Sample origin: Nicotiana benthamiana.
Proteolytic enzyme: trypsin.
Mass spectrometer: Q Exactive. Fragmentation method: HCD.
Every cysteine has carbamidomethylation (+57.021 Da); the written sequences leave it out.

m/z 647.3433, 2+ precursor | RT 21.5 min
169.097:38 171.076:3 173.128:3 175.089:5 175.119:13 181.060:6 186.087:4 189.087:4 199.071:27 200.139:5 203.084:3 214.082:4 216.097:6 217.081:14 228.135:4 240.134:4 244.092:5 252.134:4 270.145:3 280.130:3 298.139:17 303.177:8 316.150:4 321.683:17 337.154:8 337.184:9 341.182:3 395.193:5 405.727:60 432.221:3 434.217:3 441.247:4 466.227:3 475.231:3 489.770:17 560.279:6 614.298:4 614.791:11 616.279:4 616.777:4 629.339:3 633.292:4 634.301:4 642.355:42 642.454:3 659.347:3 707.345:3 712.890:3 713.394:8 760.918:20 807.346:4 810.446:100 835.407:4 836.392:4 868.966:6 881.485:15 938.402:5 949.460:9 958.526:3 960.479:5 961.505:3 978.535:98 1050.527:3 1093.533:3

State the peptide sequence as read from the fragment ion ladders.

Neutral mass 1292.672 Da (precursor m/z 647.3433, 2+).

Series: y; read from: C-terminus; start: water plus a proton (19.018):
y1 175.119: +156.101 = R
y2 303.177: +128.058 = Q
y3 432.221: +129.044 = E
y5 642.355: +210.134 = tentatively L/I + P, order unknown
y6 713.394: +71.039 = A
y7 810.446: +97.052 = P
y8 881.485: +71.039 = A
y9 978.535: +97.050 = P
Step from the last y ion to MH+: 315.14 = an unread stretch

Beginning at a proton (1.007), read the b ions from the N-terminus:
b2 217.081: +216.074 = tentatively D + T, or E + S, order unknown
b3 316.150: +99.069 = V

Combined: [gap 216.074]VPAPA[gap 210.134]EQR. These steps give only the mass of each gap.

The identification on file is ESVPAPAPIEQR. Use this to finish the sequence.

The gap of 216.074 is ES, calculated 216.075.
The gap of 210.134 is PI, calculated 210.137.
The whole peptide comes to 1292.672 Da, against 1292.672 measured.

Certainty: very high, 99%
Peak annotations: 175.12 [y(1)] | 303.18 [y(2)] | 432.22 [y(3)] | 642.36 [y(5)] | 713.39 [y(6)] | 810.45 [y(7)] | 405.73 [y(7) 2+] | 881.49 [y(8)] | 441.25 [y(8) 2+] | 978.54 [y(9)] | 489.77 [y(9) 2+] | 217.08 [b(2)] | 316.15 [b(3)] | 961.51 [y(9)-NH3] | 199.07 [b(2)-H2O] | 298.14 [b(3)-H2O] | 395.19 [b(4)-H2O] | 466.23 [b(5)-H2O] | 189.09 [a(2)] | 169.10 [internal PA] | 240.13 [internal APA] | 337.18 [internal PAPA]